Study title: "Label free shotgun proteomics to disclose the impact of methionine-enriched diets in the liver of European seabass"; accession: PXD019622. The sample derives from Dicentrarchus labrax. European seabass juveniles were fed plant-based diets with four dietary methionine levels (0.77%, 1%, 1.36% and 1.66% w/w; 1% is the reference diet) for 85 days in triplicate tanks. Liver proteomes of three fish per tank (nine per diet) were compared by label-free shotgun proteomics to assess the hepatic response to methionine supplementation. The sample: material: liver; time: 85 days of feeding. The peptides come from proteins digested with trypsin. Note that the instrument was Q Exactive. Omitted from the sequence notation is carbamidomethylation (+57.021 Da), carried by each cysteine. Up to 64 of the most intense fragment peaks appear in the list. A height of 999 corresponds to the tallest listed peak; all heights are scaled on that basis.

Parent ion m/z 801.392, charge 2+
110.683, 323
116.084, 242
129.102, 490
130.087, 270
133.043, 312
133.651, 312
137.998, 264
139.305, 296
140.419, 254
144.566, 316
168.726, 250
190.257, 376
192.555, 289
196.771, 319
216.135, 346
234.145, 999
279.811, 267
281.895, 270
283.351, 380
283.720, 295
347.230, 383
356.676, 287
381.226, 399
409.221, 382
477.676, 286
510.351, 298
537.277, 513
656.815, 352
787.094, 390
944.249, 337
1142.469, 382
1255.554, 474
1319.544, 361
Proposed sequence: VTAHQLCDCGIISK
Conf.: 90%
Other candidates: none
Modifications: only the fixed ones | Calculated mass: 1600.7701 Da | Share of listed intensity explained: 45% | Species: Dicentrarchus labrax | Measured neutral mass: 1600.769 Da
Ions assigned: y1-18 = 129.10; y1-17 = 130.09; Imm-C(cam) = 133.04; y2-18 = 216.14; y2 = 234.15; y3 = 347.23; a4 = 381.23; b4 = 409.22; b5 = 537.28; y11-18^2 = 656.82; b10 = 1142.47; b11 = 1255.55